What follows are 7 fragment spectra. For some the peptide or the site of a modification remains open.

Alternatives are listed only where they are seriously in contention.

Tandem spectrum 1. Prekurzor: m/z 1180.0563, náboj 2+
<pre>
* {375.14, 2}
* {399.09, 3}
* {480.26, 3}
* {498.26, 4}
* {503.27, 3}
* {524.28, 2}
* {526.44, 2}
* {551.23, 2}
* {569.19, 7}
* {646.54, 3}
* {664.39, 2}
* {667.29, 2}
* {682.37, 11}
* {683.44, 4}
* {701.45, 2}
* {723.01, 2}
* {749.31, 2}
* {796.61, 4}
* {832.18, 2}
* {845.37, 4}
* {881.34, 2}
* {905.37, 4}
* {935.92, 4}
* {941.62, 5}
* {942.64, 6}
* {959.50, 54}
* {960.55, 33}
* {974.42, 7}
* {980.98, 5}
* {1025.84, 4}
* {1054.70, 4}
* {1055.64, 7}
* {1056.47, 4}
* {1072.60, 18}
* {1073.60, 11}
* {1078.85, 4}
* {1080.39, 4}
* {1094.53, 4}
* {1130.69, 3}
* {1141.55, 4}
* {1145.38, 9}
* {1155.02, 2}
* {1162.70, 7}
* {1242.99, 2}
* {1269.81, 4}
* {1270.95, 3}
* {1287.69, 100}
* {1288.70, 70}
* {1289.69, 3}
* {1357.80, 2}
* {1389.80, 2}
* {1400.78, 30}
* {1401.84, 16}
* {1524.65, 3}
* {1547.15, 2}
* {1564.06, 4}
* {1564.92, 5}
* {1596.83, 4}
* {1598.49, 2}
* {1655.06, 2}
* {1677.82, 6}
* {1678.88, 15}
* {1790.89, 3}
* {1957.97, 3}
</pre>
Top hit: [Delta:H(2)C(2)]-EGADVAINYLPSEEQDAQEVR
Confidence: 85%
Other candidates: another sequence or form 15%
Protein: Oxidoreductase, short chain dehydrogenase/reductase family protein (NWMN_2229, A0A0H3KEP6)
Fragment annotation: 845.37 y7; 974.42 y8 +E; 1287.69 y11 +PSE; 1400.78 y12 +L; 1677.82 y14 +NY; 1790.89 y15 +I; 980.98 y17²⁺ +VA; 399.09 b4; 498.26 b5 +V; 569.19 b6 +A; 682.37 b7 +I; 959.50 b9 +NY; 1072.60 b10 +L; 480.26 b5-H2O; 551.23 b6-H2O; 664.39 b7-H2O; 941.62 b9-H2O; 1054.70 b10-H2O; 1055.64 b10-NH3; 1141.55 a11; 1357.80 a13; 683.44 b7+i; 960.55 b9+i; 1056.47 b10-NH3+i; 1073.60 b10+i; 1288.70 y11+i; 1401.84 y12+i

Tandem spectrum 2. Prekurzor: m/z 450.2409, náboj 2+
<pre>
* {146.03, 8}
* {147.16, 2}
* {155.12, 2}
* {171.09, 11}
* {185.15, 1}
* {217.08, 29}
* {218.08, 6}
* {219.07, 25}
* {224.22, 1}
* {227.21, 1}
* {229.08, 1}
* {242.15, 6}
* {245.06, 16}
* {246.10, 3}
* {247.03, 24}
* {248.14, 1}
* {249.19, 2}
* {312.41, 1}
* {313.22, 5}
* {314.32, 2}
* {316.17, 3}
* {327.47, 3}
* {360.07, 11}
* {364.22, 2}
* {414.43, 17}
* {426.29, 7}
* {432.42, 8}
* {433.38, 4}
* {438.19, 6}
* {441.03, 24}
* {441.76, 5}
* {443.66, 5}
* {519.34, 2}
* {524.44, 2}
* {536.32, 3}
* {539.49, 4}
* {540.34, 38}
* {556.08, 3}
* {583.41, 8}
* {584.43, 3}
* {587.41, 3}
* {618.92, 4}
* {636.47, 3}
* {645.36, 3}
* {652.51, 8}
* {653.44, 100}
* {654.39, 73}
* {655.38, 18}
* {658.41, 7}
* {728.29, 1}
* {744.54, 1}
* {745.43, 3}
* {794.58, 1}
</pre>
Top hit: DMINIASK[Label:13C(6)15N(2)]
Confidence: 99%
Protein: Pyruvate carboxylase (pycA, A0A0H3JRU9)
Fragment annotation: 155.12 y1 +K[Label:13C(6)15N(2)]; 242.15 y2 +S; 313.22 y3 +A; 426.29 y4 +I; 540.34 y5 +N; 653.44 y6 +I; 247.03 b2 +DM; 360.07 b3 +I; 587.41 b5 +NI; 658.41 b6 +A; 745.43 b7 +S; 636.47 y6-NH3; 229.08 b2-H2O; 219.07 a2; 441.03 p-H2O²⁺

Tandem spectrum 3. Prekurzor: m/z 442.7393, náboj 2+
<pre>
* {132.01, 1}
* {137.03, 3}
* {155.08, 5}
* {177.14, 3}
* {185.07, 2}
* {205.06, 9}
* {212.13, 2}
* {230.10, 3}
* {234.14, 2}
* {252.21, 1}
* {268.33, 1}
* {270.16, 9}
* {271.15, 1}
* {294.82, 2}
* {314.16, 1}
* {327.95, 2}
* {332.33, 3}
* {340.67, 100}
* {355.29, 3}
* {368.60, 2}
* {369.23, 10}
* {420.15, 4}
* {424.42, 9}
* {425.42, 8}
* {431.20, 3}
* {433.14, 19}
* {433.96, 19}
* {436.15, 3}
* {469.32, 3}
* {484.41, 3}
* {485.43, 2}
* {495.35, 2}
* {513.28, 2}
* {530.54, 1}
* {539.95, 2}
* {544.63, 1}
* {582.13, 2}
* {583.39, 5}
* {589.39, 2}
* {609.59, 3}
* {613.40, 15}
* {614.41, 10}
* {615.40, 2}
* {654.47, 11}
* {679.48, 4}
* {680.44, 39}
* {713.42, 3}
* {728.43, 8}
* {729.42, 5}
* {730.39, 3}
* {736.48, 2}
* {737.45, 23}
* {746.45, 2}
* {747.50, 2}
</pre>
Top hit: FGPNNSLK[Label:13C(6)15N(2)]
Confidence: 99%
Protein: Uncharacterized protein (NWMN_0860, A0A0H3K7T7)
Fragment annotation: 155.08 y1 +K[Label:13C(6)15N(2)]; 355.29 y3 +SL; 469.32 y4 +N; 583.39 y5 +N; 680.44 y6 +P; 340.67 y6²⁺; 737.45 y7 +G; 369.23 y7²⁺; 205.06 b2 +FG; 730.39 b7; 513.28 b5-NH3; 713.42 b7-NH3; 177.14 a2; 589.39 a6

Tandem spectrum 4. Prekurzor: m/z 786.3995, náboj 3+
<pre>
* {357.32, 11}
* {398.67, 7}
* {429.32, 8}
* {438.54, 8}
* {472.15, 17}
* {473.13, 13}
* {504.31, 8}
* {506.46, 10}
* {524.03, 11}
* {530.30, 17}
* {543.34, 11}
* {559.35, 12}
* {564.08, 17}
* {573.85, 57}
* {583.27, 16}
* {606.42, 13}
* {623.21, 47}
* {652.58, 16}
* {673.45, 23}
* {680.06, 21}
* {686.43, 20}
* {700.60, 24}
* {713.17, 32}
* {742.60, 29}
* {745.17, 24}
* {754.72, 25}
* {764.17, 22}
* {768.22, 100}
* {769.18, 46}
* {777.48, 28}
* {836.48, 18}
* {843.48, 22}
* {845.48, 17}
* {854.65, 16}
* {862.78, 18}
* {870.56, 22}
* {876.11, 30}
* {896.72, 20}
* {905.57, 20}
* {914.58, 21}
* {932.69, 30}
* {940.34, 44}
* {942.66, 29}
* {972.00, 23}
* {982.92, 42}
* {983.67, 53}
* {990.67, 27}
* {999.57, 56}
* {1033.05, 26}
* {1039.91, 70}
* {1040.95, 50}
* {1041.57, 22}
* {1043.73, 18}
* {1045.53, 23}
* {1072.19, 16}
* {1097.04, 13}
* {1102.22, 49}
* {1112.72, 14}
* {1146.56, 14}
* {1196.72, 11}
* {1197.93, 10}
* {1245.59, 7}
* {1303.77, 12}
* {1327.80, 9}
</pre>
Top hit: HQDSSEYSIVVLGQQGVDFLK[Label:13C(6)15N(2)]
Confidence: 99%
Protein: ATP synthase gamma chain (atpG, A6QIU8)
Fragment annotation: 530.30 y4; 686.43 y6 +GV; 942.66 y8 +QQ; 999.57 y9 +G; 1112.72 y10 +L; 606.42 y11²⁺ +V; 1146.56 b10; 573.85 b10²⁺; 1245.59 b11 +V; 623.21 b11²⁺; 680.06 b12²⁺ +L; 836.48 b15²⁺ +GQQ; 914.58 b17²⁺ +GV; 972.00 b18²⁺ +D; 1045.53 b19²⁺ +F; 1102.22 b20²⁺ +L; 398.67 y7-H2O²⁺; 905.57 b17-H2O²⁺

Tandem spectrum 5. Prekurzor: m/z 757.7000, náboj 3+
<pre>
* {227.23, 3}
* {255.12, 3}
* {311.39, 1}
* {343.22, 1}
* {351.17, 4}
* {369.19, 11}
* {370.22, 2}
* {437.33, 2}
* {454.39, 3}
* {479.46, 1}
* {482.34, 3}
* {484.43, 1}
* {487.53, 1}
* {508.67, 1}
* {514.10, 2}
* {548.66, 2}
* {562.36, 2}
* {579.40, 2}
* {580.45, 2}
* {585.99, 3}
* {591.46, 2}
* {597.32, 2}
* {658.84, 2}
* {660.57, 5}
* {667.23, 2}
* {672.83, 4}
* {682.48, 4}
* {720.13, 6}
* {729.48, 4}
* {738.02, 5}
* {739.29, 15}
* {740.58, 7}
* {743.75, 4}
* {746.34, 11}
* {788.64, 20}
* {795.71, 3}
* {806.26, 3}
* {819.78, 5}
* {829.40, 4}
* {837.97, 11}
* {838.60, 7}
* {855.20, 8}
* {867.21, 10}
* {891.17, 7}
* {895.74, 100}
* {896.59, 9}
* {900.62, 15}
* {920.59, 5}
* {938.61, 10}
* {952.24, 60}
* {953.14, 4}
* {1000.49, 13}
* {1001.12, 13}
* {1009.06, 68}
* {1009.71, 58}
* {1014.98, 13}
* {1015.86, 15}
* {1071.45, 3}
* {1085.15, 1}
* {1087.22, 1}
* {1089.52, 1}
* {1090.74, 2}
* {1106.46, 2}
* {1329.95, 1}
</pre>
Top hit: [Delta:H(2)C(2)]-DLNIDVVLEC[Carbamidomethyl]TGFYTDKDK
Confidence: 30%
Other candidates: another sequence or form 70%
Fragment annotation: 682.48 y11²⁺; 739.29 y12²⁺ +L; 788.64 y13²⁺ +V; 837.97 y14²⁺ +V; 895.74 y15²⁺ +D; 952.24 y16²⁺ +I; 1009.06 y17²⁺ +N; 255.12 b2 +[Delta:H(2)C(2)]-DL; 369.19 b3 +N; 482.34 b4 +I; 597.32 b5 +D; 351.17 b3-H2O; 227.23 a2; 370.22 b3+i

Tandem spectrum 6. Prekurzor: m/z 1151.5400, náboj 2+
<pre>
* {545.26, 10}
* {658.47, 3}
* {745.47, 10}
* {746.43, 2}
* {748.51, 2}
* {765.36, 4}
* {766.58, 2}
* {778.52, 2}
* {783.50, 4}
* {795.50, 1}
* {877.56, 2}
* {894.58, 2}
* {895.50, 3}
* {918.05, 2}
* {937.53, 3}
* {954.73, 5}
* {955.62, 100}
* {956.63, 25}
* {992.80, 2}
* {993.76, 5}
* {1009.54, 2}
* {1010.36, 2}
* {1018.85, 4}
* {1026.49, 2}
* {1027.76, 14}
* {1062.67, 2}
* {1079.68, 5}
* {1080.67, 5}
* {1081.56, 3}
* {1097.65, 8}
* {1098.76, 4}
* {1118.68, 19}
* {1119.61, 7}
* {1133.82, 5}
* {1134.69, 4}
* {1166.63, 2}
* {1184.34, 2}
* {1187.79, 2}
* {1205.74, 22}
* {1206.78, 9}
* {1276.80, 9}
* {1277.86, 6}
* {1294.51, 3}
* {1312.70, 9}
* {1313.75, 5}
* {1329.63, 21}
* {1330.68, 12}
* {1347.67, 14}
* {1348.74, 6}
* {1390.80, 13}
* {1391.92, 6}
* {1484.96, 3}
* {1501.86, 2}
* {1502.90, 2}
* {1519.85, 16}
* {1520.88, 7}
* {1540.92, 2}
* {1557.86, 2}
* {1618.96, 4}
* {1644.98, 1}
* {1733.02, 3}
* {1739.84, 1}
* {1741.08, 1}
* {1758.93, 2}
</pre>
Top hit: TFYGTNVENASYPLSIC[Carbamidomethyl]AER[Label:13C(6)15N(4)]
Confidence: 99%
Protein: Cytidine deaminase (NWMN_1471, A0A0H3K8E4)
Fragment annotation: 545.26 y4; 658.47 y5 +I; 745.47 y6 +S; 955.62 y8 +PL; 1118.68 y9 +Y; 1205.74 y10 +S; 1276.80 y11 +A; 1390.80 y12 +N; 1519.85 y13 +E; 1618.96 y14 +V; 1733.02 y15 +N; 1027.76 y18²⁺ +YGT; 783.50 b7; 1097.65 b10 +ENA; 1347.67 b12 +SY; 1557.86 b14 +PL; 1501.86 y13-H2O; 765.36 b7-H2O; 895.50 b8-NH3; 1009.54 b9-NH3; 1079.68 b10-H2O; 1166.63 b11-H2O; 1329.63 b12-H2O; 746.43 y6+i; 956.63 y8+i; 1098.76 b10+i; 1119.61 y9+i; 1206.78 y10+i; 1277.86 y11+i; 1348.74 b12+i; 1391.92 y12+i; 1520.88 y13+i

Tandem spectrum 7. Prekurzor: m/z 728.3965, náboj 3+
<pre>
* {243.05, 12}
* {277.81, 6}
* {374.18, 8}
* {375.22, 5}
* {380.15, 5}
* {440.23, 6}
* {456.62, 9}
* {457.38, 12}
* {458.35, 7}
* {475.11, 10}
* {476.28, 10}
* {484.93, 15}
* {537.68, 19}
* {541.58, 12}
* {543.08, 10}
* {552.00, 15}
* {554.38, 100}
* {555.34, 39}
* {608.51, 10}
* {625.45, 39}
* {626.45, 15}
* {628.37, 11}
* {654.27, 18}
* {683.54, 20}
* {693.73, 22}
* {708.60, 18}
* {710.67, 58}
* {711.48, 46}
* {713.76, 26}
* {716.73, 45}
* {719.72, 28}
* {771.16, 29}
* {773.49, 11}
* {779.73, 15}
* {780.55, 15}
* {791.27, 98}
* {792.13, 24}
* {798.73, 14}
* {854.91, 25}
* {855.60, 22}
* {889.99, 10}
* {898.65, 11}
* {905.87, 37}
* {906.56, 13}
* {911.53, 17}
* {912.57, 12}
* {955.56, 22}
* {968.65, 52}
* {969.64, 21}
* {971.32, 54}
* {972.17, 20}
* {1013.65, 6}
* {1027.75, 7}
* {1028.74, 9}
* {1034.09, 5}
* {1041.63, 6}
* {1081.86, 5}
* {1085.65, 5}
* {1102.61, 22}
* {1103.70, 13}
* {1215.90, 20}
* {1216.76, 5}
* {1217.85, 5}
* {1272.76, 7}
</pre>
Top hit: [Carbamidomethyl]-ANMTKPVVGFIGGQTAPPGKR
Confidence: 85%
Other candidates: another sequence or form 15%
Protein: Succinate--CoA ligase [ADP-forming] subunit alpha (sucD, P66866)
Fragment annotation: 457.38 y4; 554.38 y5 +P; 277.81 y5²⁺; 625.45 y6 +A; 911.53 y9 +GQT; 968.65 y10 +G; 484.93 y10²⁺; 1081.86 y11 +I; 541.58 y11²⁺; 791.27 y16²⁺; 905.87 y18²⁺ +TK; 971.32 y19²⁺ +M; 243.05 b2 +[Carbamidomethyl]-AN; 374.18 b3 +M; 475.11 b4 +T; 898.65 b8; 955.56 b9 +G; 1102.61 b10 +F; 552.00 b10²⁺; 608.51 b11²⁺ +I; 1272.76 b12 +G; 440.23 y4-NH3; 1085.65 b10-NH3; 543.08 b10-H2O²⁺; 771.16 b15-H2O²⁺; 854.91 y17²⁺ or b17-H2O²⁺; 555.34 y5+i; 626.45 y6+i; 969.64 y10+i; 1103.70 b10+i

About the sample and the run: organism=Staphylococcus aureus subsp. aureus str. Newman. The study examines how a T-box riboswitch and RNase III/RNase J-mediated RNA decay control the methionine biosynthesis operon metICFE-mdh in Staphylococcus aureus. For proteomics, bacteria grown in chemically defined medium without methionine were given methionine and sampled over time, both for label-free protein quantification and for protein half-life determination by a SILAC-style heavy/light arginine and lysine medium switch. Protease: trypsin. Fragment m/z values are accurate only to about 0.5.